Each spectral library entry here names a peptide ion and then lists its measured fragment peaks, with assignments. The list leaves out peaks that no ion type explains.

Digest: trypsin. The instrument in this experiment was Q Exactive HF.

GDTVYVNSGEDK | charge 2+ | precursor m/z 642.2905
911.409 / 100 [y8]
274.104 / 76 [b3]
256.092 / 68 [b3-H2O]
649.280 / 57 [y6]
748.347 / 51 [y7]
173.129 / 43 [internal TV-CO]
535.237 / 37 [y5]
355.160 / 32 [b4-H2O]
448.200 / 25 [y4]
147.112 / 20 [y1]
136.076 / 20 [imm. Y]
262.139 / 19 [y2]
129.102 / 19 [y1-H2O]
201.123 / 10 [internal TV]
632.251 / 10 [y6-NH3]
173.056 / 10 [b2]
373.168 / 9 [b4]
749.340 / 9 [b7]
301.150 / 6 [internal VNS]
345.176 / 6 [a4]
388.143 / 6 [internal NSGE]
1010.473 / 6 [y9]
202.083 / 5 [internal NS]
283.139 / 5 [internal VNS-H2O]
ID confidence: 0.99

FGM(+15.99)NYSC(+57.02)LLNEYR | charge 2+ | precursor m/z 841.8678
1054.494 / 100 [y8]
120.081 / 47 [imm. F]
967.452 / 37 [y7]
694.346 / 37 [y5]
581.264 / 34 [y4]
338.180 / 33 [y2]
136.076 / 32 [imm. Y]
199.179 / 32 [internal LL-CO]
175.118 / 17 [y1]
807.436 / 17 [y6]
1217.556 / 16 [y9]
1331.582 / 15 [y10]
227.175 / 12 [internal LL]
352.129 / 11 [b3]
467.222 / 8 [y3]
ID confidence: 0.99